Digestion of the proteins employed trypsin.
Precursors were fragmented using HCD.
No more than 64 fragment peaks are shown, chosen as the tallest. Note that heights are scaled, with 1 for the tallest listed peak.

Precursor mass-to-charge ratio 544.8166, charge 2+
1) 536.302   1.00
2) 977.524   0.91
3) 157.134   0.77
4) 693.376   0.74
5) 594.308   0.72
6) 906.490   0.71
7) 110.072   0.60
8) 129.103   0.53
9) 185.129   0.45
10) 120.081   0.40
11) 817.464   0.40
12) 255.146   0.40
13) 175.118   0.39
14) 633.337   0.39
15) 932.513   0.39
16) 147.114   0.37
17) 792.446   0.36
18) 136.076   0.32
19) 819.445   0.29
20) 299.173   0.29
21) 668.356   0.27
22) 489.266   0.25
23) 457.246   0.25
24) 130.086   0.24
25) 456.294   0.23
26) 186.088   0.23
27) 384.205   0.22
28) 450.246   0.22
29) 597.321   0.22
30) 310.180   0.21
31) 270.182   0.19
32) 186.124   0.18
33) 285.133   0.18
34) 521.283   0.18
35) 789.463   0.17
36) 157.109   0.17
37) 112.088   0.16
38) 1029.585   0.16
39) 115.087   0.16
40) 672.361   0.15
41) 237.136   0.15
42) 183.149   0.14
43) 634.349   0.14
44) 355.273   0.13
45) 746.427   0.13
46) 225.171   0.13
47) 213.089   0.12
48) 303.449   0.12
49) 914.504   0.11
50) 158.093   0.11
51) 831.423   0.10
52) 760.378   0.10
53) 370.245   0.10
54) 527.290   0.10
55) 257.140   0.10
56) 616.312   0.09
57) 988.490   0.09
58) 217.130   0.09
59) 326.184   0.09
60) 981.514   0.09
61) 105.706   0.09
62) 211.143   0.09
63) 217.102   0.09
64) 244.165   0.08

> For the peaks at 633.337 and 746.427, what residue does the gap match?
Subtraction gives 113.090, which matches the residue mass of leucine or isoleucine (L/I) (113.084).

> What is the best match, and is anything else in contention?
{"RLFSEIAPR": "almost certain"}

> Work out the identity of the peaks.
  175.12 y1+ +R
  456.29 y4+ +IAP
  672.36 y6+ +SE
  819.45 y7+ +F
  932.51 y8+ +L
  633.34 b5+
  746.43 b6+ +I
  817.46 b7+ +A
  914.50 b8+ +P
  157.11 y1-H2O+
  158.09 y1-NH3+
  255.15 y2-NH3+
  326.18 y3-NH3+
  616.31 b5-NH3+
  789.46 a7+
  536.30 p-NH3++
  112.09 immonium R-NH3
  120.08 immonium F

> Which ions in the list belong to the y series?
y1, y4, y6, y7 and y8.

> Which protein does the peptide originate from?
Large ribosomal subunit protein bL17m (MRPL8, P22353), residues 89 to 97.

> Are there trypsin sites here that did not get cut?
1 skipped, after R1.

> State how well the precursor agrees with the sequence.
The m/z calculates to 544.8142, so the error is +4.4 ppm.